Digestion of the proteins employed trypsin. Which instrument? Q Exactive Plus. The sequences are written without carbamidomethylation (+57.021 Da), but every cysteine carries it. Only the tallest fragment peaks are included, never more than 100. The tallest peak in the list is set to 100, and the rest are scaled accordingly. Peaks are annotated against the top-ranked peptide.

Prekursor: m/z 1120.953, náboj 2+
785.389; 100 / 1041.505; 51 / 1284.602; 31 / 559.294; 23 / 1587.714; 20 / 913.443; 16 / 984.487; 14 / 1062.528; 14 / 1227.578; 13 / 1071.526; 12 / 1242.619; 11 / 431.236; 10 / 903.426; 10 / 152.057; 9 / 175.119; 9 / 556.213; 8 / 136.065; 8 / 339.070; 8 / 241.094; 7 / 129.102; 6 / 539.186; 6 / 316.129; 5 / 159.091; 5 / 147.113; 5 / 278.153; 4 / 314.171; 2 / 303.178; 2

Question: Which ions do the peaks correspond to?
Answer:
y8 785.389
y11 1041.505
y13 1284.602
y6 559.294
y16 1587.714
y9 913.443
y10 984.487
y12 1227.578
y4 431.236
y1 175.119
b5-H3PO4 556.213
b3 339.070
b3-H3PO4 241.094
int WE 316.129
imm. W 159.091
y2 303.178

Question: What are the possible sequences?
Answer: S[Phospho]GNWESSEGWGAQPEGAGAQR
How sure: firm, 99%
Runners-up: none in contention